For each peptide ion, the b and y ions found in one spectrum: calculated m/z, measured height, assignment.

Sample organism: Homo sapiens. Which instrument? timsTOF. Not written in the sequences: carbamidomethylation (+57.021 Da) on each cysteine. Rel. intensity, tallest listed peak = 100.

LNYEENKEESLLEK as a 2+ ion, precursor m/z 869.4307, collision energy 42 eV
* 276.155 ... 61 (y2)
* 389.239 ... 65 (y3)
* 502.324 ... 21 (y4)
* 520.240 ... 100 (b4)
* 589.356 ... 35 (y5)
* 649.283 ... 74 (b5)
* 763.326 ... 38 (b6)
* 847.441 ... 27 (y7)
* 975.536 ... 39 (y8)
* 1089.579 ... 40 (y9)

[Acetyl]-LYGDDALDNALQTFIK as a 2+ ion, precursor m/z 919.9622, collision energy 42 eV
* 260.197 ... 55 (y2)
* 319.165 ... 53 (b2)
* 376.187 ... 21 (b3)
* 407.265 ... 97 (y3)
* 491.214 ... 100 (b4)
* 508.313 ... 95 (y4)
* 606.241 ... 47 (b5)
* 636.372 ... 35 (y5)
* 677.278 ... 30 (b6)
* 749.456 ... 52 (y6)
* 790.362 ... 23 (b7)
* 820.493 ... 17 (y7)
* 934.536 ... 39 (y8)
* 1049.563 ... 62 (y9)
* 1090.469 ... 56 (b10)
* 1162.647 ... 17 (y10)
* 1233.684 ... 25 (y11)
* 1348.711 ... 23 (y12)
* 1463.738 ... 29 (y13)
* 1520.759 ... 28 (y14)

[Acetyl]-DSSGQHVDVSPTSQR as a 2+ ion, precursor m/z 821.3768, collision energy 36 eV
* 588.310 ... 100 (y5)
* 654.248 ... 54 (b6)
* 675.342 ... 53 (y6)
* 753.316 ... 45 (b7)
* 774.410 ... 47 (y7)
* 868.343 ... 31 (b8)
* 889.437 ... 83 (y8)
* 967.412 ... 39 (b9)
* 1339.576 ... 15 (b13)

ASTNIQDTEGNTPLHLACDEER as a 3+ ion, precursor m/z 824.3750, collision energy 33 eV
* 374.167 ... 60 (b4)
* 487.251 ... 100 (b5)
* 615.310 ... 17 (b6)
* 620.293 ... 46 (y10++)
* 670.817 ... 49 (y11++)
* 708.262 ... 32 (y5)
* 727.838 ... 13 (y12++)
* 730.337 ... 14 (b7)
* 756.349 ... 31 (y13++)
* 779.299 ... 11 (y6)
* 820.870 ... 45 (y14++)
* 831.384 ... 21 (b8)
* 846.913 ... 29 (b16++)
* 871.394 ... 30 (y15++)
* 892.383 ... 17 (y7)
* 928.908 ... 19 (y16++)
* 960.427 ... 22 (b9)
* 992.937 ... 46 (y17++)
* 1019.960 ... 24 (b19++)
* 1049.479 ... 41 (y18++)
* 1106.500 ... 43 (y19++)
* 1131.491 ... 25 (b11)
* 1157.024 ... 30 (y20++)
* 1329.592 ... 10 (b13)